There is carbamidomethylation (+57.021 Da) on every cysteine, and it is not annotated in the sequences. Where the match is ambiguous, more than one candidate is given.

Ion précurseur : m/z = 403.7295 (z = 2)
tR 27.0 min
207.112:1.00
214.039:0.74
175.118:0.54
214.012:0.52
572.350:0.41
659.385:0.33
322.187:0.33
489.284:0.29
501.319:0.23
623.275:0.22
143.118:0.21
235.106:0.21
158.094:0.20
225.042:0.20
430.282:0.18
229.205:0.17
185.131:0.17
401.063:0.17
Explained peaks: [(175.12, "y1 +R"), (430.28, "y4 +VGV"), (501.32, "y5 +A"), (572.35, "y6 +A"), (235.11, "b2 +SF"), (158.09, "y1-NH3"), (207.11, "a2")]
Suggested sequence: SFAAVGVR
Probability correct: 99%
Alternative assignments: none
Modified residues: none; Precursor error: -0.2 ppm; Explained intensity: 45%; Cleavages seen: 4 of 7; Protein: Methionine--tRNA ligase (metG, P9WFU5); Location: 486-493

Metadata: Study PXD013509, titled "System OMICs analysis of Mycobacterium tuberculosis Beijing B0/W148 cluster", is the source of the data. Taxon: Mycobacterium tuberculosis. Digestion: trypsin. The mass spectrometer was Q Exactive.